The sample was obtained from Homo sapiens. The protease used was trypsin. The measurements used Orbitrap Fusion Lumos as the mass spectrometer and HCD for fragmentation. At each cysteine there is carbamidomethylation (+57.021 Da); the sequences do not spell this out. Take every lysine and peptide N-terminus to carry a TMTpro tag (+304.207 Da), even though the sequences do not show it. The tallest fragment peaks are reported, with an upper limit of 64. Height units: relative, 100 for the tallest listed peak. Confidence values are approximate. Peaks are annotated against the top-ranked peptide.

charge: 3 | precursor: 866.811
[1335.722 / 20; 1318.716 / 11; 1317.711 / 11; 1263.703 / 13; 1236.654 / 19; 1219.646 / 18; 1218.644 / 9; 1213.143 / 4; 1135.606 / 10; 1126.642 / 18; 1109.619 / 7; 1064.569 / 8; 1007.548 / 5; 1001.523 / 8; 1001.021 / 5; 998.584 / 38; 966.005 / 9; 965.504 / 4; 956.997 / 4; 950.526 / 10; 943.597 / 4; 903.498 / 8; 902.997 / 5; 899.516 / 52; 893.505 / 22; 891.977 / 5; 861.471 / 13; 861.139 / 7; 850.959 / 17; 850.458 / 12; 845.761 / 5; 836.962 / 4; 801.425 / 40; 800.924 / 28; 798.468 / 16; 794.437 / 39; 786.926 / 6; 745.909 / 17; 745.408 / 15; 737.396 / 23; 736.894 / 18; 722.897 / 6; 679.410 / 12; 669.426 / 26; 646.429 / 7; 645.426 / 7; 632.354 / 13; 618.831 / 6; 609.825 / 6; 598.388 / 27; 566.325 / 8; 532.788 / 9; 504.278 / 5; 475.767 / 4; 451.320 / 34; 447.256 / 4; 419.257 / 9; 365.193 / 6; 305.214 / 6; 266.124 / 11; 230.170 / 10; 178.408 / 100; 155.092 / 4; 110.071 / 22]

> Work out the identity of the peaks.
110.071	H immonium
266.124	HQ internal
305.214	whole tag
365.193	VHQ internal
419.257	b1
451.320	y1
566.325	b2
598.388	y2
632.354	y8^2
669.426	y3
679.410	b3
736.894	b12^2
737.396	b12^2 M+1
794.437	b4
798.468	y4
800.924	b13^2
801.425	b13^2 M+1
850.458	b14^2
850.959	b14^2 M+1
861.139	precursor-NH3^3
861.471	precursor-NH3^3 M+1
891.977	b15-H2O^2
893.505	b5
899.516	y5
902.997	y15^2
903.498	y15^2 M+1
950.526	b6
956.997	b16-NH3^2
965.504	b16^2
966.005	b16^2 M+1
998.584	y6
1001.021	b17^2
1001.523	b17^2 M+1
1007.548	b7
1064.569	b8
1109.619	y7-NH3
1126.642	y7
1135.606	b9
1218.644	b10-H2O
1236.654	b10
1263.703	y8
1317.711	b11-H2O
1318.716	b11-H2O M+1
1335.722	b11

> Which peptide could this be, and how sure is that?
NFLDVGGGATVHQVTEAFK (very high, 99%)

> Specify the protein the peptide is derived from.
Succinate--CoA ligase [ADP-forming] subunit beta, mitochondrial (SUCLA2, Q9P2R7), residues 344 to 362.

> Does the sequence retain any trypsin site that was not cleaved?
It has none.